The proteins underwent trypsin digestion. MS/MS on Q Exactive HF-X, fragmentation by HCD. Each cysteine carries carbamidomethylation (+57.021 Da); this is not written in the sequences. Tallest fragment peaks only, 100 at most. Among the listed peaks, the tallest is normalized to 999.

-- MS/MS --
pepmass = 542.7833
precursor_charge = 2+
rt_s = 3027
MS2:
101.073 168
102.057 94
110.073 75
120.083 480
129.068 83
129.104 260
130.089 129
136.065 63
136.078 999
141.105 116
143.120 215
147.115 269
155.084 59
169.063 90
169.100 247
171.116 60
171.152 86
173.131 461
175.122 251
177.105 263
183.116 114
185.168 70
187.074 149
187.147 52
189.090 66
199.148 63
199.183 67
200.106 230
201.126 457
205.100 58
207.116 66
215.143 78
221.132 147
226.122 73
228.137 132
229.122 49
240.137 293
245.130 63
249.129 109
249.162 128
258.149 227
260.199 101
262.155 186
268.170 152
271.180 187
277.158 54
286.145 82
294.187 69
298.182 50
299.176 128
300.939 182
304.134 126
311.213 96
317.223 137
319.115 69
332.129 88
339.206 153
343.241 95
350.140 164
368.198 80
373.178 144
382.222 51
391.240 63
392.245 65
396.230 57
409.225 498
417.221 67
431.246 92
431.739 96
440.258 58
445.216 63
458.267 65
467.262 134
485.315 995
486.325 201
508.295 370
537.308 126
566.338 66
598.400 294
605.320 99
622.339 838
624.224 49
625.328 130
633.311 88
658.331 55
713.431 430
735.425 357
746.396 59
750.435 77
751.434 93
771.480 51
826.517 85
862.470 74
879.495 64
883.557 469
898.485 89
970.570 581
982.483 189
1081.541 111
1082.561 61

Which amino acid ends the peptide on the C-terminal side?
Arginine, R.

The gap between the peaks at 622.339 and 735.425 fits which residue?
The spacing comes out at 113.086. That corresponds to leucine or isoleucine (L/I), residue mass 113.084.

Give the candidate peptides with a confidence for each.
EGYLNVFSR (prob. 99%)

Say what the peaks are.
175.122 is y1, 262.155 is y2, 409.225 is y3, 508.295 is y4, 622.339 is y5, 735.425 is y6, 898.485 is y7, 187.074 is b2, 350.140 is b3, 245.130 is y2-NH3, 169.063 is b2-H2O, 332.129 is b3-H2O, 445.216 is b4-H2O, 658.331 is b6-H2O, 102.057 is a1, 120.083 is imm. F, 136.078 is imm. Y